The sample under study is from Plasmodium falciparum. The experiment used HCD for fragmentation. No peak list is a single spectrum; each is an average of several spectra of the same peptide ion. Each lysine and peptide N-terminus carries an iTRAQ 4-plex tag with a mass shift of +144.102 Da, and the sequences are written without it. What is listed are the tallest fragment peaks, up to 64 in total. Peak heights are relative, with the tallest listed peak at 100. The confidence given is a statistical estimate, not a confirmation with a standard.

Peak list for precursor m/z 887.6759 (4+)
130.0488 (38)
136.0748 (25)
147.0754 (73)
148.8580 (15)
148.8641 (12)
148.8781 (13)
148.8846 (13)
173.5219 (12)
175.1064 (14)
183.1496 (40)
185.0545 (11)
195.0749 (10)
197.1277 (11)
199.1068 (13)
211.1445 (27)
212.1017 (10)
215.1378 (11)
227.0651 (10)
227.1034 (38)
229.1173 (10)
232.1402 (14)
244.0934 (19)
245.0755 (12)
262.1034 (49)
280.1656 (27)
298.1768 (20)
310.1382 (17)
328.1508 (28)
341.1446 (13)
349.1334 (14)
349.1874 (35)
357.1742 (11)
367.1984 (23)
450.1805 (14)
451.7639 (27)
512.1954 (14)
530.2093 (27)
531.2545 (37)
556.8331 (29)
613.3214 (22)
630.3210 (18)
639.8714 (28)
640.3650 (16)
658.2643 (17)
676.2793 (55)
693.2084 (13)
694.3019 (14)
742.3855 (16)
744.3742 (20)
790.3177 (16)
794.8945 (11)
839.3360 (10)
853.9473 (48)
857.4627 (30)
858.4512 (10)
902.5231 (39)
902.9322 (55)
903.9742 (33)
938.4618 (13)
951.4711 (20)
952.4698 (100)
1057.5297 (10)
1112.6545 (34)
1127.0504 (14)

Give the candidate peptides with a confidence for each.
1) SPSDVKPLPS(ph)PDTDVPLSSVEIENPETSDQ	98%

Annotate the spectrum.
{"y1-NH3": 130.05, "y1": 147.08, "internal PL-CO": 183.15, "internal VP": 197.13, "internal PE-CO": 199.11, "internal PL": 211.14, "internal NP": 212.10, "internal PE": 227.10, "internal VE": 229.12, "b1": 232.14, "y2-H2O": 244.09, "y2-NH3": 245.08, "y2": 262.10, "internal PLS-H2O": 280.17, "internal PLS": 298.18, "internal PET-H2O": 310.14, "internal PET": 328.15, "internal ENP": 341.14, "y3": 349.13, "internal IEN": 357.17, "y4": 450.18, "b6(2+)": 451.76, "internal PETSD": 530.21, "b4": 531.25, "b8(2+)": 556.83, "internal PLSSVE": 613.32, "b5": 630.32, "b10-H3PO4(2+)": 639.87, "b10-H3PO4(2+) isotope": 640.37, "y6-H2O": 658.26, "y6": 676.28, "internal PS(ph)PDTD": 693.21, "y7": 790.32, "b12(2+)": 794.89, "b14-H3PO4(2+)": 853.95, "b6": 902.52, "b14(2+)": 902.93, "b15(2+)": 952.47, "b17(2+)": 1057.53, "b8": 1112.65}

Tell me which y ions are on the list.
y1, y2, y3, y4, y6 and y7.

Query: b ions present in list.
b1, b4, b5, b6, b8, b12, b14, b15 and b17.